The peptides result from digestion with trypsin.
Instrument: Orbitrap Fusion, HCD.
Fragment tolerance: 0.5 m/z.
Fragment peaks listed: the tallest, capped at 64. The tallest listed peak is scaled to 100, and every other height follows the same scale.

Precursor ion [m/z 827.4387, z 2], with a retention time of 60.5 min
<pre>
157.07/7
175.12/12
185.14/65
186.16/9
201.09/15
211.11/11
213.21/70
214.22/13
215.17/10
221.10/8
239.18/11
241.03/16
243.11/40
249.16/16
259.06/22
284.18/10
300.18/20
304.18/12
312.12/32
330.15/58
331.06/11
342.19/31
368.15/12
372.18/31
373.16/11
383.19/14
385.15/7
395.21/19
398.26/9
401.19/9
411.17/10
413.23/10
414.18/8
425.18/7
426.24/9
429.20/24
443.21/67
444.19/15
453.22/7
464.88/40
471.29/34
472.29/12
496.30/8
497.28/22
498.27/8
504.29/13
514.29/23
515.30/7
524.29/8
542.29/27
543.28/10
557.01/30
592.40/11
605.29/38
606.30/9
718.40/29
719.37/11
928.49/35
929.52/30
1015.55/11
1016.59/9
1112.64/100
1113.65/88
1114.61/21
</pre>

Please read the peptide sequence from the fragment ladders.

The precursor ion at m/z 827.4387 carries charge 2+, so its neutral mass is 1652.863 Da.

y series from the C-terminal end, starting value H2O + H+ (19.018):
y1 175.12: +156.10 = R
y2 304.18: +129.06 = E
y4 504.29: +200.11 = perhaps A + E, or L/I + S, or T + V (order unknown)
y5 605.29: +101.00 = T
y6 718.40: +113.11 = L/I
y8 928.49: +210.09 = perhaps L/I + P (order unknown)
y9 1015.55: +87.06 = S
y10 1112.64: +97.09 = P
MH+ exceeds the last y ion by 541.23, corresponding to unidentified residues

b ions read from the N-terminal end; the starting point is a proton (1.007):
b2 213.21: +212.20 = perhaps D + P, or L/I + V (order unknown)
b3 342.19: +128.98 = E
b4 471.29: +129.10 = E
b5 542.29: +71.00 = A

Putting the steps together: [212.20]EEAPS[210.09]LT[200.11]ER. This is not a full sequence. L = Leu or Ile.

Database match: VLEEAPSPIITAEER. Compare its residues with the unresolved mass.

The gap of 212.20 is VL, calculated 212.152.
The gap of 210.09 is PI, calculated 210.137.
The gap of 200.11 is AE, calculated 200.080.
Its calculated mass is 1652.862 Da, and the precursor gives 1652.863.

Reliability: high
What each peak is: 1112.64 -> y10, 1113.65 -> y10 13C, 213.21 -> b2, 185.14 -> a2, 464.88 -> y8++, 605.29 -> y5, 928.49 -> y8, 471.29 -> b4, 342.19 -> b3, 557.01 -> y10++, 718.40 -> y6, 542.29 -> b5, 514.29 -> a5, 504.29 -> y4, 304.18 -> y2, 175.12 -> y1, 472.29 -> b4 13C, 1015.55 -> y9, 719.37 -> y6 13C, 592.40 -> y11++, 543.28 -> b5 13C, 606.30 -> y5 13C, 1016.59 -> y9 13C, 524.29 -> b5-H2O, 157.07 -> y1-H2O, 453.22 -> b4-H2O